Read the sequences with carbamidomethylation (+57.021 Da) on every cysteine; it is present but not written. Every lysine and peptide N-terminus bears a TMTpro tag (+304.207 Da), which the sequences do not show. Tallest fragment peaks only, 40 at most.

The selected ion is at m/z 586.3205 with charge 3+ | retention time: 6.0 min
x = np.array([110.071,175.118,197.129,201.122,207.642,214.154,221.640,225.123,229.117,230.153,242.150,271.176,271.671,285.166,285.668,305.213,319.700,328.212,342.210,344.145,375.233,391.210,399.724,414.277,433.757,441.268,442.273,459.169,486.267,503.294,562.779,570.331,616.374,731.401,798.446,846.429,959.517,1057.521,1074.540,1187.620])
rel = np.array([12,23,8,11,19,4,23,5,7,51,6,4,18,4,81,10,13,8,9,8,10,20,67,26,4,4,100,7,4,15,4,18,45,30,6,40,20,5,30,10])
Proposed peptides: {"HQLDIDDLQSIR": "99%"}
PTMs: only the fixed ones | Chemical formula: C69[13C]7H126N20[15N]2O25 | Share of listed intensity explained: 83% | Cleavages seen: 10 of 11 | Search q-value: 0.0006 | Peptide ends: one end was not made by the enzyme | Order taken from the database: S10-I11
Peak annotations:
immonium H 110.071
y(1) 175.118
internal SI 201.122
internal QL-CO 214.154
b(1)++ 221.640
internal LD 229.117
internal QL 242.150
y(2)-NH3 271.176
b(2)++ 285.668
whole tag 305.213
b(3)++ 342.210
internal DID 344.145
y(3) 375.233
b(4)-NH3++ 391.210
b(4)++ 399.724
a(1) 414.277
b(1) 442.273
internal DIDD 459.169
y(4)-NH3 486.267
y(4) 503.294
b(7)-NH3++ 562.779
b(2) 570.331
y(5) 616.374
y(6) 731.401
b(4) 798.446
y(7) 846.429
y(8) 959.517
y(9)-NH3 1057.521
y(9) 1074.540
y(10) 1187.620

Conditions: The material is from Homo sapiens. Sample details: run type: fraction series; material: spinal cord tissue; extract: high-pH reversed-phase peptide fraction; fraction: 55. The digesting enzyme was trypsin. Fragment spectra were generated by HCD and measured on Orbitrap Astral.